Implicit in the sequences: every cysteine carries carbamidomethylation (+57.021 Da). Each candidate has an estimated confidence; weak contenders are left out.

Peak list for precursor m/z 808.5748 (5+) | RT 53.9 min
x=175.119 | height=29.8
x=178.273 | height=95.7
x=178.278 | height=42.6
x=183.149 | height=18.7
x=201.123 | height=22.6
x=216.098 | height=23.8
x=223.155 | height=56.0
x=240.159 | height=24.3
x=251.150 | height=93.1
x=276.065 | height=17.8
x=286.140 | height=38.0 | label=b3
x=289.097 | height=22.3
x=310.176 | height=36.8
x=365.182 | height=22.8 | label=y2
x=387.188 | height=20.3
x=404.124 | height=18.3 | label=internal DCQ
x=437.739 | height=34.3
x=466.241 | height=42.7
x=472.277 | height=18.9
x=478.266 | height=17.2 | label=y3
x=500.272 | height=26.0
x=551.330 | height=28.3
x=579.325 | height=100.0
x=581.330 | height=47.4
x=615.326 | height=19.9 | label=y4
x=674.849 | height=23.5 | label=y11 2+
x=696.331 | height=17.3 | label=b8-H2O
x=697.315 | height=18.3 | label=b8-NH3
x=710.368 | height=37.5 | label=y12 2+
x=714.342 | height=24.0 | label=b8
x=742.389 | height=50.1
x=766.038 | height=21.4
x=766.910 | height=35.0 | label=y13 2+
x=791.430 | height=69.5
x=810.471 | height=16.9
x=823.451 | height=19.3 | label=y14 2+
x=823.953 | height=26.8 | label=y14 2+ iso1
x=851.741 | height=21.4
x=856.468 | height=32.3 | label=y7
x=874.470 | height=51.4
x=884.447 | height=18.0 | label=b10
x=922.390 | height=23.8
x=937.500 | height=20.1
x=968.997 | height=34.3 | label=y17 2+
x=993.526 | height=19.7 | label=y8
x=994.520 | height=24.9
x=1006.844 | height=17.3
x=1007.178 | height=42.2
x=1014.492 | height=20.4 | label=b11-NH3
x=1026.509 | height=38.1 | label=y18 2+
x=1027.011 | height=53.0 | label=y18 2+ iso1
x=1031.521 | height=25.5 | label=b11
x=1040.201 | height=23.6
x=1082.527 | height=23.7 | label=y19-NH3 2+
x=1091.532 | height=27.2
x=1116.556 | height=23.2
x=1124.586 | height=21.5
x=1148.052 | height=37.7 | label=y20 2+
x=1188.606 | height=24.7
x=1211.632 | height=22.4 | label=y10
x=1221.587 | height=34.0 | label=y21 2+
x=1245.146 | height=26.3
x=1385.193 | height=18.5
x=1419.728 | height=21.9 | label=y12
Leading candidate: VGEVGGNTLGFYDCQFNEDGSM[+15.9949]IIAHAFHGALHLW[+31.9898]K (prob. 90%)
Mods: oxidation on M22 and dioxidation on W35
Mass error: -2.2 ppm
Share of listed intensity explained: 35%
Measured neutral mass: 4037.838 Da
Order not shown by the fragments: V1-E3, V4-T8, L9-G10, Y12-Q15, N17-E18, G20-M22, A27-F28, G30-L32, W35-K36

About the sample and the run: Peptides were generated by digestion with trypsin. Tandem mass spectra were obtained on Orbitrap Fusion Lumos.